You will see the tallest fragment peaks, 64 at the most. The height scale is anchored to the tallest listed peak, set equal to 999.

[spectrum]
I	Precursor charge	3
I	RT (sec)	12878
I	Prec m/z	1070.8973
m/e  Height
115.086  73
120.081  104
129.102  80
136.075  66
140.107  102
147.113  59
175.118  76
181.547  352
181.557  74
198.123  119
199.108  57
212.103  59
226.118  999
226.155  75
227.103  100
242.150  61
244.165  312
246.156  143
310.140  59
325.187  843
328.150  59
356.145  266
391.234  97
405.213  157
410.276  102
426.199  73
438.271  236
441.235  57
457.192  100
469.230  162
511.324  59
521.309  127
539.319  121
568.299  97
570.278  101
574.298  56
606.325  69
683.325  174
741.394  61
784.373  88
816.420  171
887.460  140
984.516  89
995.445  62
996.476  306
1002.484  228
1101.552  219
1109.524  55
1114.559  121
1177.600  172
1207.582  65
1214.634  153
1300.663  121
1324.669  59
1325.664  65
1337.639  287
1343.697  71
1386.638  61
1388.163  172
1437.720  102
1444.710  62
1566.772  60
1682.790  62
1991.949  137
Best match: LANQFAIYKPVTDFFLQLVDAGK(+56.03)VDDAR - 35%; else something unlisted - 65%
Neutral mass: 3209.670 Da
Ions assigned: y1 = 175.118, y2 = 246.156, y7 = 816.420, y8 = 887.460, y9 = 1002.484, y10 = 1101.552, y11 = 1214.634, b5 = 574.298, y12-NH3 = 1325.664, b7-NH3 = 741.394, imm F = 120.081, imm Y = 136.075

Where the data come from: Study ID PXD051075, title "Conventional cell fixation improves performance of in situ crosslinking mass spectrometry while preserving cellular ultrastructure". Species listed for the study: Escherichia coli and Homo sapiens. Sample conditions: strain: A549; material: cells; treatment: no fixation; dose: 1 mM labeling reagent; time: 30 min labeling; medium: Ham's F-12K with 10% FBS. The digest was prepared with trypsin. The peptide ions were fragmented by HCD; the mass spectrometer was Orbitrap Eclipse.